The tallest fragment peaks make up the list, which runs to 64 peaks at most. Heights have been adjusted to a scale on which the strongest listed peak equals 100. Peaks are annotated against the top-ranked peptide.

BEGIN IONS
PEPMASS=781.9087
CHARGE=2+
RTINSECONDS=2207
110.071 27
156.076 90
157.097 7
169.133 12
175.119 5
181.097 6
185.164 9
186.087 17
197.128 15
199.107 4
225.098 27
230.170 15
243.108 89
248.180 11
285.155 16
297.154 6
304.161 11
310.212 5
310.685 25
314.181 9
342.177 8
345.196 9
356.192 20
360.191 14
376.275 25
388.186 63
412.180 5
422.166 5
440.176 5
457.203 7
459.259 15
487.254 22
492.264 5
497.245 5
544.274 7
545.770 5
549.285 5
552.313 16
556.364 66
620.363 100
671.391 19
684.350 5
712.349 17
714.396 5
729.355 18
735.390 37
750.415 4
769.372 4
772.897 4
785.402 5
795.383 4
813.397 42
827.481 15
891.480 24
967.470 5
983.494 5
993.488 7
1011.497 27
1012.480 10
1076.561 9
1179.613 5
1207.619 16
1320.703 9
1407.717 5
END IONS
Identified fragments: 110.07 immonium H; 156.08 y1; 225.10 y2-H2O; 230.17 cleaved tag; 243.11 y2; 310.21 int. PVI; 345.20 b1; 356.19 y3; 492.26 b2; 549.29 b3; 552.31 y5; 684.35 a4; 712.35 b4; 750.42 y7; 772.90 precursor-H2O 2+; 785.40 a5; 795.38 b5-H2O; 813.40 b5; 993.49 b7-H2O; 1011.50 b7; 1207.62 b9; 1320.70 b10
Putative peptide: (+229.16)-DFGYTPTPVISH
Certainty: 99%
Chemical formula: C70[13C]4H108N15[15N]O21
Precursor error: +3.1 ppm
Matched intensity: 40%
Bond coverage: 9 of 11
Residues whose order the peaks leave open: P6-T7, P8-V9

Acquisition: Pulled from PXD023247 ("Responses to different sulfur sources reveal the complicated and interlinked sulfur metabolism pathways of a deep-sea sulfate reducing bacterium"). In terms of species, the sample is from Oceanidesulfovibrio marinus. Conditions of this sample: run type: fraction series; strain: CS1; material: cells. Digested with trypsin. The spectra come from Q Exactive Plus, and fragmentation was by HCD.